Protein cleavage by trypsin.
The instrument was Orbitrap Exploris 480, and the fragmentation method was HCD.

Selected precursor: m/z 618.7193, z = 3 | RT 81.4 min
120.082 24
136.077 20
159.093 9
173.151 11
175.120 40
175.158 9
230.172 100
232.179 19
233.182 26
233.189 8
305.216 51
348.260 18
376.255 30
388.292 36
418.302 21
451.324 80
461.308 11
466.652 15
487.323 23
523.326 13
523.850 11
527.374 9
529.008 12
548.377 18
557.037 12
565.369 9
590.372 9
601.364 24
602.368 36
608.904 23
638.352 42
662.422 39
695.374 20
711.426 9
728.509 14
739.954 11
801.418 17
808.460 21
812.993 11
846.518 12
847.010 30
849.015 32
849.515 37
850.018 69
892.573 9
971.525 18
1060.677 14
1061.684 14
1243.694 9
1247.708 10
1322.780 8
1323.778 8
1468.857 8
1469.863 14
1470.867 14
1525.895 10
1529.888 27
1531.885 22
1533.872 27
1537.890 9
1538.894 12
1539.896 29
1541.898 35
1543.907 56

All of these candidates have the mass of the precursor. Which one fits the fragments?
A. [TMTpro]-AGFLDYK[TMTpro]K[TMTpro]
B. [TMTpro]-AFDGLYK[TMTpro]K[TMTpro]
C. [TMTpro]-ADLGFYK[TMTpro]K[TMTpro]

B

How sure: 99%
Fragment ions: imm(F) = 120.082, imm(Y) = 136.077, cleaved tag = 305.216, a1 = 348.260, b1 = 376.255, y1 = 451.324, b2 = 523.326, y3^2 = 523.850, y5^2 = 608.904, b3 = 638.352, b4 = 695.374, y7^2 = 739.954, b5 = 808.460, b6 = 971.525